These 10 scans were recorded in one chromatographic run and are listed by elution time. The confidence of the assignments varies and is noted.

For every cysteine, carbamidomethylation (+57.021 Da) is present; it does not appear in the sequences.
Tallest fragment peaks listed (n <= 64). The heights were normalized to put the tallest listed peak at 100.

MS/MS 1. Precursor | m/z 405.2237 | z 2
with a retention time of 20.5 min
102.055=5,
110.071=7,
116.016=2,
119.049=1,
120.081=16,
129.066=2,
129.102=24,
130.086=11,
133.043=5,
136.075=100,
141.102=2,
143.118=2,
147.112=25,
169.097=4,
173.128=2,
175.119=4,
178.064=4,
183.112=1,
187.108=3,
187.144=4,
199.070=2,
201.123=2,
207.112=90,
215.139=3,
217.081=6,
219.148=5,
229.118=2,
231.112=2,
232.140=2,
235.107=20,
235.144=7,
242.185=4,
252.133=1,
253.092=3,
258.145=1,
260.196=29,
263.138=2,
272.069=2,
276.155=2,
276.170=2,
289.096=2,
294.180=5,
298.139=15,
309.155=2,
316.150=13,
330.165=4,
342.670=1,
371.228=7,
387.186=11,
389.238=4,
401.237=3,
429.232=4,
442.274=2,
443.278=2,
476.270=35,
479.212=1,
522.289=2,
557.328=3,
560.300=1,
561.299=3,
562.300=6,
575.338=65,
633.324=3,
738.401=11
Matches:
  AYVSELK, probability 0.99
Precursor mass error: -0.3 ppm
Specificity: one end was not made by the enzyme
Identified fragments:
136.075	imm. Y
207.112	a_2
575.338	y_5
476.270	y_4
260.196	y_2
147.112	y_1
129.102	y_1-H2O
235.107	b_2
298.139	VSE-H2O internal
316.150	VSE internal
738.401	y_6
130.086	y_1-NH3
235.144	YV-CO internal
371.228	y_3-H2O
217.081	SE internal
102.055	imm. E
330.165	SEL internal
242.185	y_2-H2O
389.238	y_3
169.097	VS-H2O internal
429.232	VSEL internal
187.108	VS internal
557.328	y_5-H2O
263.138	YV internal
199.070	SE-H2O internal
479.212	YVSE internal

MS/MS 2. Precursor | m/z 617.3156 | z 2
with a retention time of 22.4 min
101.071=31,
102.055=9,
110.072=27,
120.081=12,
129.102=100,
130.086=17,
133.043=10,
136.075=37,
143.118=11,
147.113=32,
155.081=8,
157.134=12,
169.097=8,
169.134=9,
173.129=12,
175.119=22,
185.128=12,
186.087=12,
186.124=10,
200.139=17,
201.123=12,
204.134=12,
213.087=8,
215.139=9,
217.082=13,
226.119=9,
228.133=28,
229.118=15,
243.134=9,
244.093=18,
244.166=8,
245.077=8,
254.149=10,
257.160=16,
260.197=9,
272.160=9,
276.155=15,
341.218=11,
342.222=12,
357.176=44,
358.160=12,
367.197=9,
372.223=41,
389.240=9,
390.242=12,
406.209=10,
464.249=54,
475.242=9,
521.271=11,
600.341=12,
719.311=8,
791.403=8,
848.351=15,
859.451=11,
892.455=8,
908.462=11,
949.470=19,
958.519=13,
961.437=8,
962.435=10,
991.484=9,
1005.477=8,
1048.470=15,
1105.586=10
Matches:
  AGGVGTAATQLCK, probability 0.90
Precursor mass error: -1.4 ppm
Specificity: one end was not made by the enzyme
Identified fragments:
129.102	y_1-H2O
147.113	y_1
101.071	a_2
949.470	y_9
130.086	y_1-NH3
186.087	b_3
133.043	imm. C(cam)
475.242	y_9²⁺
791.403	y_7
892.455	y_8

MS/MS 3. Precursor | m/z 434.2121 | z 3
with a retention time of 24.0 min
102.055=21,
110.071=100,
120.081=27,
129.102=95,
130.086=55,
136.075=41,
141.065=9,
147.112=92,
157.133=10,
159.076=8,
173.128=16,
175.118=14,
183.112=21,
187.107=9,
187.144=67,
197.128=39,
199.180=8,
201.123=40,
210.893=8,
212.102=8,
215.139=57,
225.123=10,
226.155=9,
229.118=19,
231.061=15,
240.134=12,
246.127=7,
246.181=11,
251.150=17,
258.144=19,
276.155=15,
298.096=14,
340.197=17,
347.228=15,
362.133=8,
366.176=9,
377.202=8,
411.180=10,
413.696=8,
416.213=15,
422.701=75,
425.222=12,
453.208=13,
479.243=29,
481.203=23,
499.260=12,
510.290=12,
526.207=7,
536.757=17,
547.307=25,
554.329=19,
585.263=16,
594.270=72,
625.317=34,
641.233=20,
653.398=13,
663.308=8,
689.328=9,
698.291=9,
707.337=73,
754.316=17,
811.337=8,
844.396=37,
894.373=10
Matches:
  LDDLHCIGTEK, probability 0.99
Precursor mass error: +1.2 ppm
Specificity: one end was not made by the enzyme
Identified fragments:
110.071	imm. H
129.102	y_1-H2O
147.112	y_1
422.701	y_7²⁺
707.337	y_6
594.270	y_10²⁺
130.086	y_1-NH3
201.123	a_2
844.396	y_7
479.243	y_8²⁺
547.307	y_5
481.203	DDLH internal
102.055	imm. E
258.144	y_2-H2O
229.118	b_2
536.757	y_9²⁺
251.150	LH internal
754.316	b_6
585.263	y_10-H2O²⁺
276.155	y_2
231.061	DD internal
416.213	y_4-H2O
298.096	HC internal
411.180	LHC internal
141.065	GT-H2O internal
366.176	DLH internal
689.328	y_6-H2O
159.076	GT internal
413.696	y_7-H2O²⁺
377.202	y_3
526.207	DLHC internal

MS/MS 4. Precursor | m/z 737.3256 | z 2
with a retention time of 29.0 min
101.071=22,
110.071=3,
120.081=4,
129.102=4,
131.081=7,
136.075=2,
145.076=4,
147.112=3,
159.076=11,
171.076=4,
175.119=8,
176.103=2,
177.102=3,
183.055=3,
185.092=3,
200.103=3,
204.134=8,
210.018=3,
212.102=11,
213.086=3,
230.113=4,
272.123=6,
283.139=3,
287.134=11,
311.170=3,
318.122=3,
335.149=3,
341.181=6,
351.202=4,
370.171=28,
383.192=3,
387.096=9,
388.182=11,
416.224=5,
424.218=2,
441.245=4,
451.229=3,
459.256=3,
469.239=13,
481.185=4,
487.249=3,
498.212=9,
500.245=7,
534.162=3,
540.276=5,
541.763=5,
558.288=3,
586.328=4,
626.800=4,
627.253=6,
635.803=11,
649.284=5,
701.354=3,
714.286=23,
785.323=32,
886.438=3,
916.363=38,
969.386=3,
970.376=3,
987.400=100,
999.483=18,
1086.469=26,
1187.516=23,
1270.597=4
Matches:
  SAQTVAMASEYCR, probability 0.99
Precursor mass error: -1.5 ppm
Specificity: one end was not made by the enzyme
Identified fragments:
987.400	y_8
916.363	y_7
785.323	y_6
370.171	b_4-H2O
1086.469	y_9
1187.516	y_10
714.286	y_5
101.071	imm. Q
469.239	b_5-H2O
212.102	QT-H2O internal
159.076	b_2
388.182	b_4
287.134	b_3
498.212	y_3
175.119	y_1
131.081	a_2
627.253	y_4
540.276	b_6-H2O
649.284	y_11-H2O²⁺
230.113	QT internal
481.185	y_3-NH3
969.386	y_8-H2O
558.288	b_6
200.103	AQ internal
487.249	b_5
335.149	y_2
318.122	y_2-NH3
459.256	a_5
970.376	y_8-NH3
136.075	imm. Y

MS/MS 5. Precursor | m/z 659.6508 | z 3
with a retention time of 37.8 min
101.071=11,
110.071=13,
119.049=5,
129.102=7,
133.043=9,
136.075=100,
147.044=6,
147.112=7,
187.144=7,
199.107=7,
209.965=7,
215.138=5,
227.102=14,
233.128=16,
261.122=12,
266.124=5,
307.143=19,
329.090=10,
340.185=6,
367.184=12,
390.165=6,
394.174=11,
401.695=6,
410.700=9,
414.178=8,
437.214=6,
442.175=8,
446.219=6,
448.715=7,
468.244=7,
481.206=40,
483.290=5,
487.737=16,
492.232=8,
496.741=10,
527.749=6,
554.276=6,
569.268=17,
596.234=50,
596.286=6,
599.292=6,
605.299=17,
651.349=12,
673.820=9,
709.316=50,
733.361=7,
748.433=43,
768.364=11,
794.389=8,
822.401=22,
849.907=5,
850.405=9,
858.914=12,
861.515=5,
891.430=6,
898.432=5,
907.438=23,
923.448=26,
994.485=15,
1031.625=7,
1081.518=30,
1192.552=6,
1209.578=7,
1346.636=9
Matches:
  YPELQHQSATLLDSSCK, probability 0.75
Identified fragments:
136.075	imm. Y
709.316	y_6
596.234	y_5
481.206	y_4
1081.518	y_10
923.448	y_8
907.438	y_16²⁺
822.401	y_7
307.143	y_2
605.299	y_16³⁺
569.268	b_10-H2O²⁺
233.128	a_2
994.485	y_9
227.102	PE internal
110.071	imm. H
261.122	b_2
858.914	y_15²⁺
768.364	b_6
394.174	y_3
101.071	imm. Q
673.820	y_12²⁺
1346.636	y_12
133.043	imm. C(cam)
850.405	y_15-NH3²⁺
794.389	y_14²⁺
492.232	b_8²⁺
129.102	y_1-H2O
468.244	PELQ internal
448.715	b_7²⁺
1209.578	y_11
147.112	y_1
199.107	PE-CO internal
733.361	PELQHQ internal
187.144	TL-CO internal
340.185	PEL internal
596.286	y_11-H2O²⁺
1192.552	y_11-NH3
527.749	b_9²⁺
390.165	b_3
898.432	y_16-H2O²⁺
849.907	y_15-H2O²⁺
215.138	TL internal
266.124	QH internal

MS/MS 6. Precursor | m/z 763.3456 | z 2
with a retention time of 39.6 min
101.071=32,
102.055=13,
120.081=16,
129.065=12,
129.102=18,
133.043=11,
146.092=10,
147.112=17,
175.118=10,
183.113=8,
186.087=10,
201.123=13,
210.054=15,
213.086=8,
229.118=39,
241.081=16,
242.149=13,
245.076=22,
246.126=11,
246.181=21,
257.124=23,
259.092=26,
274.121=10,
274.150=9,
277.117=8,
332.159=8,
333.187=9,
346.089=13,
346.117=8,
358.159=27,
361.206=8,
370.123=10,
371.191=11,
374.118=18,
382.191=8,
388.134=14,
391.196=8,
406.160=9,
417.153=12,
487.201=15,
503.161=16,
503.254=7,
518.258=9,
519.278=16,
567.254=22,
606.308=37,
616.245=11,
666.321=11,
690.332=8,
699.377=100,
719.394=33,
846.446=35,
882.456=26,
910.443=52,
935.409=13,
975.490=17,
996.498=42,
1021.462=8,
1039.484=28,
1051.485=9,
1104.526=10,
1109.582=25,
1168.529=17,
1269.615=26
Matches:
  LDEEEFPVSM(+15.99)TGR, probability 0.99
Precursor mass error: +0.0 ppm
Specificity: one end was not made by the enzyme
Identified fragments:
699.377	y_7-CH4SO
910.443	y_8
229.118	b_2
846.446	y_8-CH4SO
1039.484	y_9
358.159	b_3
567.254	y_5
374.118	DEE internal
1168.529	y_10
975.490	y_9-CH4SO
120.081	imm. F
503.161	DEEE internal
487.201	b_4
388.134	EEE internal
201.123	a_2
102.055	imm. E
616.245	b_5
666.321	y_6
1104.526	y_10-CH4SO
370.123	EEE-H2O internal
175.118	y_1
333.187	y_3
406.160	EEF internal
382.191	y_7²⁺
503.254	y_5-CH4SO

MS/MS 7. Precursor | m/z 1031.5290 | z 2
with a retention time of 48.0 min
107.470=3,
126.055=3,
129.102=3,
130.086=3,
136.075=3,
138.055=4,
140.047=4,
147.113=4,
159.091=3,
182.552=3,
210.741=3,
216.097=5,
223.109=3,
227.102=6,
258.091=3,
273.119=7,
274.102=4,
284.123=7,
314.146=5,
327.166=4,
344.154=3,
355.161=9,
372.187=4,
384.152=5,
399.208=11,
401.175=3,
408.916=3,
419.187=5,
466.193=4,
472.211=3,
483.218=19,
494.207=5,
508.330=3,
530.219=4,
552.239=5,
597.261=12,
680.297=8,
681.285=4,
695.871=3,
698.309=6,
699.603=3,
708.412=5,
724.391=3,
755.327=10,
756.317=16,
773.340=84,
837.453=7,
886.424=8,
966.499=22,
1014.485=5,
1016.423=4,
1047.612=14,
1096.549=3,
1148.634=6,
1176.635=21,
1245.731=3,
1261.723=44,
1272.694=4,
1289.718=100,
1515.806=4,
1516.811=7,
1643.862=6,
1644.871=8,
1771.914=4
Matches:
  NQRPVIEEPIIPEGAQNTG, probability 0.99
Precursor mass error: -2.7 ppm
Specificity: one end was not made by the enzyme
Identified fragments:
1289.718	b_11
773.340	y_8
1261.723	a_11
966.499	b_8
1176.635	b_10
483.218	PEGAQ internal
756.317	y_8-NH3
597.261	PEGAQN internal
399.208	b_3
755.327	y_8-H2O
355.161	PEGA internal
886.424	y_9
1644.871	b_15 isotope
837.453	b_7
273.119	y_3-H2O
284.123	PEG internal
1643.862	b_15
1148.634	a_10
227.102	EP internal
708.412	b_6
216.097	NT internal
419.187	y_4
314.146	AQN internal
1272.694	b_11-NH3
1771.914	b_16
1515.806	b_13
530.219	y_6-NH3
274.102	y_3-NH3
1096.549	y_11
401.175	y_4-H2O
472.211	y_5-H2O
344.154	QNT internal

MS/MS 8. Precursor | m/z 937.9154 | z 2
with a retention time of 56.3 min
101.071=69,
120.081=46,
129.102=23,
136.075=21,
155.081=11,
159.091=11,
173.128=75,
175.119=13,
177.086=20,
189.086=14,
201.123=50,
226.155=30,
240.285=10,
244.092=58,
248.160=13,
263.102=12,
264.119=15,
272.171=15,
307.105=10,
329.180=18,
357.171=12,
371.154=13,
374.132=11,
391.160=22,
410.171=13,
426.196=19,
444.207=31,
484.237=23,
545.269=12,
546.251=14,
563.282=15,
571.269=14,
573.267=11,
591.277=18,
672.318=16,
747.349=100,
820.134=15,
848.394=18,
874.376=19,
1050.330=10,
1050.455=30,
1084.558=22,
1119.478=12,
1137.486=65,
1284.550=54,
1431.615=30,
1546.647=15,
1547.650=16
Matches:
  SLQDFFSSDTPKEESTG, probability 0.99
Precursor mass error: -2.9 ppm
Specificity: one end was not made by the enzyme
Identified fragments:
747.349	y_7
173.128	a_2
101.071	imm. Q
1137.486	y_11
244.092	QD internal
1284.550	y_12
201.123	b_2
120.081	imm. F
444.207	b_4
1431.615	y_13
1050.455	y_10
226.155	PK internal
484.237	PKEE internal
391.160	QDF internal
177.086	y_2
426.196	b_4-H2O
848.394	y_8
329.180	b_3
591.277	b_5
672.318	PKEEST internal
1547.650	y_14 isotope
563.282	a_5
1546.647	y_14
264.119	y_3
189.086	ST internal
571.269	PKEES internal
410.171	DFF internal
1119.478	y_11-H2O
263.102	DF internal
573.267	b_5-H2O

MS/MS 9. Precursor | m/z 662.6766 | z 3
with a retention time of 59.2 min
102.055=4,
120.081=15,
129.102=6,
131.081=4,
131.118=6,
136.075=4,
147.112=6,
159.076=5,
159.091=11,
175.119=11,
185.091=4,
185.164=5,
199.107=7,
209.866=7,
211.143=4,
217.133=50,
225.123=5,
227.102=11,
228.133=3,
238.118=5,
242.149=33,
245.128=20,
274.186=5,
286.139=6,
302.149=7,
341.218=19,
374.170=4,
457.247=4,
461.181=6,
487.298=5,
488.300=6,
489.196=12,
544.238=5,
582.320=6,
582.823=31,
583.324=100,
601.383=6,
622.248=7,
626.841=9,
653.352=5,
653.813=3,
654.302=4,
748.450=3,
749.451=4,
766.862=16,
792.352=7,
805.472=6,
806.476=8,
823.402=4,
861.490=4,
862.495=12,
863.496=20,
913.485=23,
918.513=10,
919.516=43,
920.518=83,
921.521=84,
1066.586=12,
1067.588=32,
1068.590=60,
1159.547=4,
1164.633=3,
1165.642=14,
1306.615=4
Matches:
  IQVIPEFDMPGHGYAAIK, probability 0.90
Precursor mass error: -0.0 ppm
Specificity: one end was not made by the enzyme
Identified fragments:
242.149	b_2
913.485	y_9
341.218	b_3
766.862	y_14²⁺
120.081	imm. F
147.112	y_1
129.102	y_1-H2O
225.123	b_2-NH3
1306.615	y_12
136.075	imm. Y
457.247	y_9²⁺
102.055	imm. E
823.402	y_15²⁺
1159.547	y_11
653.813	y_12²⁺

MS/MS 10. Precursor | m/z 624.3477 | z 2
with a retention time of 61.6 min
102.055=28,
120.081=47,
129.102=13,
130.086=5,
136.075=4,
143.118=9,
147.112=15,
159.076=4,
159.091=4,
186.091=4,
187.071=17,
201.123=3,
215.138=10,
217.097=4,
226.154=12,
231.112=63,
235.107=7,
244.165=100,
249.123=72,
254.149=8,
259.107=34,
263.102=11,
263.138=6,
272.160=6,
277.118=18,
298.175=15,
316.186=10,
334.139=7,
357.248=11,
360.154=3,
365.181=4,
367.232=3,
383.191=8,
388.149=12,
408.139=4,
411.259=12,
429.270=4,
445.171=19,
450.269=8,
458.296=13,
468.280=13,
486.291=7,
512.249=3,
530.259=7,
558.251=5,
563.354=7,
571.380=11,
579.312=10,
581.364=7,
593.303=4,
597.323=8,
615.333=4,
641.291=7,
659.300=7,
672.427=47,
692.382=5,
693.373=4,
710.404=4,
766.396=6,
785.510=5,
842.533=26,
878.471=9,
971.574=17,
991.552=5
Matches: no peptide assigned

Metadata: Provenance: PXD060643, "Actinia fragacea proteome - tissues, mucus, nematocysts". Origin (species): Actinia fragacea. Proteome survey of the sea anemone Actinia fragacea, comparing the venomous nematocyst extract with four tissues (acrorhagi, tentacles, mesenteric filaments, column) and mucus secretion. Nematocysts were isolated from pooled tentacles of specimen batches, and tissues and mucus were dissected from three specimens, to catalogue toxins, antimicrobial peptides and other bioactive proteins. SDT lysis with sonication (tissues homogenised), FASP with trypsin digestion, C18 desalting; nano-LC-MS/MS on PepMap C18 column, Q Exactive HF, positive mode, data-dependent top-15 acquisition. Recorded for this sample: extract: SDT buffer protein extract, trypsin digest. For digestion, trypsin was used. Instrument for these spectra: Q Exactive HF.